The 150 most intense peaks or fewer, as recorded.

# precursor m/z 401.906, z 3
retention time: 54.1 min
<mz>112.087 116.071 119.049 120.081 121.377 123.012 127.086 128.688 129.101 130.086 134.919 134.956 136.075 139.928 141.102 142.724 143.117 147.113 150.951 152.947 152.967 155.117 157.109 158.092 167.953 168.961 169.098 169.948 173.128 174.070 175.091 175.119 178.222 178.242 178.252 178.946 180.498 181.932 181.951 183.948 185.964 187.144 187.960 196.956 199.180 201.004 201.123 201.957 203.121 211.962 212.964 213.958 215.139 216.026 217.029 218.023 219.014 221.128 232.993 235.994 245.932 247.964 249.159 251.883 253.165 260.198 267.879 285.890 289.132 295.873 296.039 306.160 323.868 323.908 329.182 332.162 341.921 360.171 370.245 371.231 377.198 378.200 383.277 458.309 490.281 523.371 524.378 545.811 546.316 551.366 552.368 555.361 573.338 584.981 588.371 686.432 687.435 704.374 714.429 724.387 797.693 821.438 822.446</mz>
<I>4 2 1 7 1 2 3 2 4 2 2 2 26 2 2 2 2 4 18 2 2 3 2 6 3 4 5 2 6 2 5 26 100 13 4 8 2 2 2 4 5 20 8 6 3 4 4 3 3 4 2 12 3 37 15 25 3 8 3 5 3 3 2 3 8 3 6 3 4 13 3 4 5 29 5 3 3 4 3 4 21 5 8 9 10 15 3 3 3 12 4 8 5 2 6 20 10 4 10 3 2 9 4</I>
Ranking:
1) LIRPAYIAMR - very strong, 99%
Molecular formula: C55H94N16O12S
Annotation: {"112.087": "imm. R-NH3", "136.075": "imm. Y", "157.109": "y1-H2O", "158.092": "y1-NH3", "175.119": "y1", "199.180": "a2", "289.132": "y2-NH3", "306.160": "y2", "332.162": "PAY internal", "360.171": "y3-NH3", "377.198": "y3", "378.200": "y3 M+1", "383.277": "b3", "490.281": "y4", "523.371": "a5", "524.378": "a5 M+1", "545.811": "y9^2", "546.316": "y9^2 M+1", "551.366": "b5", "552.368": "b5 M+1", "686.432": "a6", "687.435": "a6 M+1", "714.429": "b6", "724.387": "y6", "821.438": "y7", "822.446": "y7 M+1"}

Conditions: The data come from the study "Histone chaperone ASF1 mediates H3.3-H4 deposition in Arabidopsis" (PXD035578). Species: Arabidopsis thaliana. Sample conditions: strain: Col-0; method: IP-MS, 140 min gradient, Orbitrap. The proteins were cleaved with trypsin. Fragmentation mode: HCD.